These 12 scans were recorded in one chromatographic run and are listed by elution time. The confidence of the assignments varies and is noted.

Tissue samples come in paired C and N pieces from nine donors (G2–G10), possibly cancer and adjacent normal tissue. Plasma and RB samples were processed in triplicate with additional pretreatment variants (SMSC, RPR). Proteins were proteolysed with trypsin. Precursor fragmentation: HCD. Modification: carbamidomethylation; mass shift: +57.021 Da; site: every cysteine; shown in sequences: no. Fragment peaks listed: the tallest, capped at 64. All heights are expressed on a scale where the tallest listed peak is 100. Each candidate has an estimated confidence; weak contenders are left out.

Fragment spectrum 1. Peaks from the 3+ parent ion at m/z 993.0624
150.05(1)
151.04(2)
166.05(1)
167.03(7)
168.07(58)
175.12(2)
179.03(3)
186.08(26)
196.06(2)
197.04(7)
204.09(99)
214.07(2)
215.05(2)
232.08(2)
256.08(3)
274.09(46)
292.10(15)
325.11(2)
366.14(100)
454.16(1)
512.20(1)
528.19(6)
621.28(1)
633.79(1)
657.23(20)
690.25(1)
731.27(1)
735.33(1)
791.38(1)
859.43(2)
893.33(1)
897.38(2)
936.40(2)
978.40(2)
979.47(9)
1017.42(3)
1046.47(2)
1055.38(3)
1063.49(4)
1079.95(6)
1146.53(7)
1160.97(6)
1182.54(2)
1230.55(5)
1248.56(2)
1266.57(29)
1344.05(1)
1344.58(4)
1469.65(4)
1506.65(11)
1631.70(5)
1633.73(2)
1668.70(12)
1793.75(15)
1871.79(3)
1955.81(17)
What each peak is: 175.12 [y1] | 621.28 [y5] | 791.38 [y7] | 168.07 [ox HexNAc-2H2O] | 186.08 [ox HexNAc-H2O] | 204.09 [ox HexNAc] | 274.09 [ox NeuAc-H2O] | 292.10 [ox NeuAc] | 366.14 [ox HexHexNAc] | 528.19 [ox Hex2HexNAc] | 633.79 [Y1^2] | 657.23 [ox HexHexNAcNeuAc] | 735.33 [Y2^2] | 897.38 [Y4^2] | 978.40 [Y5^2] | 1063.49 [Y0] | 1266.57 [Y1] | 1469.65 [Y2] | 1631.70 [Y3] | 1793.75 [Y4] | 1955.81 [Y5]
Proposed peptide: NGTAVCATNR carrying about 1914 Da of N-glycan of unsettled composition - strong, 90%

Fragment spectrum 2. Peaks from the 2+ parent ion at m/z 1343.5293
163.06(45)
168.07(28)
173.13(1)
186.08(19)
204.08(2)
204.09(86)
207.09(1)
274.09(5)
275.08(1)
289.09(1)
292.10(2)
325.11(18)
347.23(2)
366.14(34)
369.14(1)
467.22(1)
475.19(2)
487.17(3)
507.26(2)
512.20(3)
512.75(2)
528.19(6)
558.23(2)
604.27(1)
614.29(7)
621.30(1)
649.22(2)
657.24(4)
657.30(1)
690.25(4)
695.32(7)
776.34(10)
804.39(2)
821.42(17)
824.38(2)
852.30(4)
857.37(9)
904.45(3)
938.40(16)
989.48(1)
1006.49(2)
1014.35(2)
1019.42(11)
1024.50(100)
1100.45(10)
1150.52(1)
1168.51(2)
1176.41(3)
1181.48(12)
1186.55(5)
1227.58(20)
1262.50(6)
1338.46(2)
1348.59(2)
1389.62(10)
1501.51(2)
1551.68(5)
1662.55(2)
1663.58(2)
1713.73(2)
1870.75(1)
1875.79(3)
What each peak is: 347.23 [y3] | 507.26 [y4] | 621.30 [y5] | 475.19 [b4] | 604.27 [y5-NH3] | 558.23 [b5-H2O] | 657.30 [b6-H2O] | 173.13 [a2] | 168.07 [ox HexNAc-2H2O] | 186.08 [ox HexNAc-H2O] | 204.09 [ox HexNAc] | 366.14 [ox HexHexNAc] | 512.75 [Y1^2] | 528.19 [ox Hex2HexNAc] | 614.29 [Y2^2] | 695.32 [Y3^2] | 776.34 [Y4^2] | 821.42 [Y0] | 857.37 [Y5^2] | 1024.50 [Y1] | 1227.58 [Y2] | 1389.62 [Y3] | 1551.68 [Y4] | 1713.73 [Y5] | 275.08 [int. NC]
Proposed peptide: SLNCTVK carrying about 1865 Da of N-glycan of unsettled composition - strong, 90%

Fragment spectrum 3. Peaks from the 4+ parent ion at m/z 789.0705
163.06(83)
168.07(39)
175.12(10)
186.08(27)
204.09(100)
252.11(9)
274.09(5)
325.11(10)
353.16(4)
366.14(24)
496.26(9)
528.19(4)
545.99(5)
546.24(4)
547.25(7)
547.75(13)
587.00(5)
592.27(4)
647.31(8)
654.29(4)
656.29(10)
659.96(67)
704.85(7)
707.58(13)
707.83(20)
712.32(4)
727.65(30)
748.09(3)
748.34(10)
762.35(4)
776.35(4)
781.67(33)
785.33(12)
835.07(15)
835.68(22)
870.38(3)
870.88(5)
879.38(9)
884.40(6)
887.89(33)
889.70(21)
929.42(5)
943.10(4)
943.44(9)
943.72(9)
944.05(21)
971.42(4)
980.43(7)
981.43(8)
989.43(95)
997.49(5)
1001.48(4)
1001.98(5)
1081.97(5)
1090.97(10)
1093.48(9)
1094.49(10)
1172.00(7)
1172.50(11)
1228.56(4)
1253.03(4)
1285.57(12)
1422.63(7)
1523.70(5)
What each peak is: 175.12 [y1] | 496.26 [y4] | 656.29 [y5] | 785.33 [y6] | 884.40 [y7] | 997.49 [y8] | 1228.56 [y10] | 1285.57 [y11] | 1422.63 [y12] | 762.35 [y13^2] | 252.11 [b2] | 353.16 [b3] | 168.07 [ox HexNAc-2H2O] | 186.08 [ox HexNAc-H2O] | 204.09 [ox HexNAc] | 366.14 [ox HexHexNAc] | 528.19 [ox Hex2HexNAc] | 545.99 [Y2^4] | 592.27 [Y0^3] | 659.96 [Y1^3] | 727.65 [Y2^3] | 781.67 [Y3^3] | 835.68 [Y4^3] | 887.89 [Y0^2] | 889.70 [Y5^3] | 989.43 [Y1^2] | 1090.97 [Y2^2] | 1172.00 [Y3^2] | 1253.03 [Y4^2] | 546.24 [Y2^4 isotope] | 1172.50 [Y3^2 isotope]
Proposed peptide: N(HexNAc2Hex6)HTHGACLVECPSHR - strong, 90%

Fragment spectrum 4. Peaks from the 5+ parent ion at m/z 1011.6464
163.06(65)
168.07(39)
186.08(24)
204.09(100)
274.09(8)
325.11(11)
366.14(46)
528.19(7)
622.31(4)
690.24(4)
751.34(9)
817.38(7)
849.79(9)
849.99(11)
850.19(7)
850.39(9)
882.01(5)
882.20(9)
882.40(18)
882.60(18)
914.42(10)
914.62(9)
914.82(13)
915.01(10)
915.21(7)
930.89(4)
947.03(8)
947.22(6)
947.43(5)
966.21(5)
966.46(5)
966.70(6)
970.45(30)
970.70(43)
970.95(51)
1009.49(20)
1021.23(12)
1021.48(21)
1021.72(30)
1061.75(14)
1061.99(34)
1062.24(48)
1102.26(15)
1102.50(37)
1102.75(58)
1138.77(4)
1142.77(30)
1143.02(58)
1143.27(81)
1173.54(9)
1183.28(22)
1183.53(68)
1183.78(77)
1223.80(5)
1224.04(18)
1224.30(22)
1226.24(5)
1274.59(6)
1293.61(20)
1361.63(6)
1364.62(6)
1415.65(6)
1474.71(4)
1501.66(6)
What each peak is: nothing assigned
Proposed peptide: unassigned

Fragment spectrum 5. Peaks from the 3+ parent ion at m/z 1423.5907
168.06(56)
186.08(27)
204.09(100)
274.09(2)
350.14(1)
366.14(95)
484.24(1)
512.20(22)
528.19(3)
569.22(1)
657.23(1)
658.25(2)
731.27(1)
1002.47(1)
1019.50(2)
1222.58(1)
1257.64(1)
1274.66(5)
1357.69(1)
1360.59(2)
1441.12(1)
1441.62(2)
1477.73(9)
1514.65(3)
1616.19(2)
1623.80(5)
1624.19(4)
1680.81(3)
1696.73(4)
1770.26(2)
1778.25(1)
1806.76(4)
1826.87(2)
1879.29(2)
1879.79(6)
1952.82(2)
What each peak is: nothing assigned
Proposed peptide: unidentified

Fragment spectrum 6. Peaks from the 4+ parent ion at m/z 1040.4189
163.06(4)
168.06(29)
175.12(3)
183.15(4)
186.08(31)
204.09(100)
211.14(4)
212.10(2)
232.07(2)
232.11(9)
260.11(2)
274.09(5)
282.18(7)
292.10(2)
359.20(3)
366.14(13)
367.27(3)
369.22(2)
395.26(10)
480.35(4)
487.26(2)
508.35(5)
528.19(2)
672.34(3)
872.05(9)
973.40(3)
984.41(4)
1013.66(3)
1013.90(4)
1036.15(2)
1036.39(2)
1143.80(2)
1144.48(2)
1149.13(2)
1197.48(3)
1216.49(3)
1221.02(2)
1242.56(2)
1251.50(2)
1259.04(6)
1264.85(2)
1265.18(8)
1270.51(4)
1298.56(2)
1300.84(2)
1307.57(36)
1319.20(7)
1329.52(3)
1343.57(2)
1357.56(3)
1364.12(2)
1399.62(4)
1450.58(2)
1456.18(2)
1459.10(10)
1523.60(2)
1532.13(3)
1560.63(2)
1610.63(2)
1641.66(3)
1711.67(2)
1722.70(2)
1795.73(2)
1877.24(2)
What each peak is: 175.12 [y1] | 359.20 [y3] | 984.41 [y8] | 1329.52 [y11] | 1523.60 [y13] | 1610.63 [y14] | 1711.67 [y15] | 232.07 [b2] | 1270.51 [b22^2] | 168.06 [ox HexNAc-2H2O] | 186.08 [ox HexNAc-H2O] | 204.09 [ox HexNAc] | 366.14 [ox HexHexNAc] | 528.19 [ox Hex2HexNAc] | 1357.56 [Y0^2] | 1459.10 [Y1^2] | 1532.13 [Y1+Fuc^2] | 1560.63 [Y2^2] | 1641.66 [Y3^2] | 1722.70 [Y4^2] | 212.10 [int. PN]
Proposed peptide: CAPNFWNLTSGHGCQPCACHPSR carrying about 1445 Da of N-glycan of unsettled composition - strong, 90%

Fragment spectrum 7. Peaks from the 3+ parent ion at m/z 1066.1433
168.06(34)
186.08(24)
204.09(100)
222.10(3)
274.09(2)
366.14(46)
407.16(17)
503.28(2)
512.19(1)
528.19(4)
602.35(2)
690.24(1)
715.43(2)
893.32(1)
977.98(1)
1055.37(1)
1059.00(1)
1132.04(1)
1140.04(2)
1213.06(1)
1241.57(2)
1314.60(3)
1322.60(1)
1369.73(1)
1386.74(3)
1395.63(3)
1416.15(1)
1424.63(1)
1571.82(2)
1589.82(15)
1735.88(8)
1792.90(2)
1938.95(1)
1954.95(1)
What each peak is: 503.28 [y4] | 602.35 [y5] | 715.43 [y6] | 168.06 [ox HexNAc-2H2O] | 186.08 [ox HexNAc-H2O] | 204.09 [ox HexNAc] | 366.14 [ox HexHexNAc] | 512.19 [ox HexHexNAcFuc] | 528.19 [ox Hex2HexNAc] | 977.98 [Y3^2] | 1059.00 [Y4^2] | 1140.04 [Y5^2] | 1386.74 [Y0] | 1589.82 [Y1] | 1735.88 [Y1+Fuc] | 1792.90 [Y2] | 1938.95 [Y2+Fuc] | 1954.95 [Y3]
Proposed peptide: EVN(HexNAc5Hex4Fuc1)DTLLVNELK - strong, 90%

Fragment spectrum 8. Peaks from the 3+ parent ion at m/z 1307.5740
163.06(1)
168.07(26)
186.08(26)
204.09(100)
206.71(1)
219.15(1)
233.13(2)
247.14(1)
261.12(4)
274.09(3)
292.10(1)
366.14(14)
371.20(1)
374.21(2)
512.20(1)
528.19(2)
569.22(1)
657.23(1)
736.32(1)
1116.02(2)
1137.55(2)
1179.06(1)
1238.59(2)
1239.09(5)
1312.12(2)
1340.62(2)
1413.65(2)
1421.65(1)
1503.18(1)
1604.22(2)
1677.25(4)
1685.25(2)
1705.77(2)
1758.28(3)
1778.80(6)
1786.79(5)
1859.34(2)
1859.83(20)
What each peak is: nothing assigned
Proposed peptide: no confident match

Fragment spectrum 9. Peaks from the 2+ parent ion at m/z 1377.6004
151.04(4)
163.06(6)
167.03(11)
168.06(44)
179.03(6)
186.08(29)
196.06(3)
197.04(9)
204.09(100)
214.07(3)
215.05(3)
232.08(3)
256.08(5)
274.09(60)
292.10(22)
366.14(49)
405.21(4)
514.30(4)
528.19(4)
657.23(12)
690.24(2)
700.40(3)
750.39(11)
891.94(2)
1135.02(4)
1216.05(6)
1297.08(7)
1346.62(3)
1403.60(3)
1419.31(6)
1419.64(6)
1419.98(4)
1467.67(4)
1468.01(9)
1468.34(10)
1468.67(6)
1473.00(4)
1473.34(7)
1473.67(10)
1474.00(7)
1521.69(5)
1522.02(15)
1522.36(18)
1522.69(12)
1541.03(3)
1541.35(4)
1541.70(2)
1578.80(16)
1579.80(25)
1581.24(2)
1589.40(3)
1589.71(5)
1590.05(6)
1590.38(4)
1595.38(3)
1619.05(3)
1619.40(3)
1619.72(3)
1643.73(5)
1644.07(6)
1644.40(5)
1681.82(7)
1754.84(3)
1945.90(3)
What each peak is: nothing assigned
Proposed peptide: unidentified

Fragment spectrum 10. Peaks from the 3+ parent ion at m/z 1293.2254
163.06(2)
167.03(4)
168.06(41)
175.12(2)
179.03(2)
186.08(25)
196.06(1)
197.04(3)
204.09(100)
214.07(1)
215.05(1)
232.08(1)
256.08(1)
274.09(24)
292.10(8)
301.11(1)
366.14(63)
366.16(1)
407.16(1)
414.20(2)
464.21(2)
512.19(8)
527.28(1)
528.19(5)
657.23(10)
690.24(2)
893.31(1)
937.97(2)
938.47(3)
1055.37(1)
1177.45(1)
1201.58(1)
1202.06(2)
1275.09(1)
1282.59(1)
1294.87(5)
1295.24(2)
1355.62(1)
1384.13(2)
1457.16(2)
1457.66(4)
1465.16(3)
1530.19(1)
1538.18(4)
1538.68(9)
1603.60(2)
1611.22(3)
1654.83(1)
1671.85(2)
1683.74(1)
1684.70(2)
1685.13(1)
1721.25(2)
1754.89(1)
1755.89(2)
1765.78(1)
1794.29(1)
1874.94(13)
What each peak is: 175.12 [y1] | 464.21 [y4] | 301.11 [b3] | 414.20 [b4] | 527.28 [b5] | 168.06 [ox HexNAc-2H2O] | 186.08 [ox HexNAc-H2O] | 204.09 [ox HexNAc] | 274.09 [ox NeuAc-H2O] | 292.10 [ox NeuAc] | 366.14 [ox HexHexNAc] | 512.19 [ox HexHexNAcFuc] | 528.19 [ox Hex2HexNAc] | 657.23 [ox HexHexNAcNeuAc] | 937.97 [Y1^2] | 1282.59 [Y5^2] | 1671.85 [Y0] | 1874.94 [Y1] | 938.47 [Y1^2 isotope]
Proposed peptide: GDQLILNLNNISSDR plus an N-glycan near 2206 Da; its composition is open - strong, 90%

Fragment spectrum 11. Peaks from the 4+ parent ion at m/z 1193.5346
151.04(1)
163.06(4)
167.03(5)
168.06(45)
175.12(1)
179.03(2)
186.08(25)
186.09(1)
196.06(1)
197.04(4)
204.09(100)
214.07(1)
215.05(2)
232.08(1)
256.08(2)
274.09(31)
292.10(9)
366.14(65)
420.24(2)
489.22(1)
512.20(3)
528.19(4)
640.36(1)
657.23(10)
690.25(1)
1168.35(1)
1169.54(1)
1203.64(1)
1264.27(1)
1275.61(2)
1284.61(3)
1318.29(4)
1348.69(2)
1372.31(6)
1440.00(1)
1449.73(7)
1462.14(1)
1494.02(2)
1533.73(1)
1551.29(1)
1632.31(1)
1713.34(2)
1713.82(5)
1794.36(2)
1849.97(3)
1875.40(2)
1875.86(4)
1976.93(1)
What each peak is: nothing assigned
Proposed peptide: none found

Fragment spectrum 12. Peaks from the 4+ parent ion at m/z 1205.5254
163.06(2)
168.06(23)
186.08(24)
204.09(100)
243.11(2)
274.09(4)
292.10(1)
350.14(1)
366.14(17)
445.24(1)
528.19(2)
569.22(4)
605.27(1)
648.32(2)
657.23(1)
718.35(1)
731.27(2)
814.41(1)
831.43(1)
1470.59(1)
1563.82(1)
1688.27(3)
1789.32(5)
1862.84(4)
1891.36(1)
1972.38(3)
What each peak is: nothing assigned
Proposed peptide: unassigned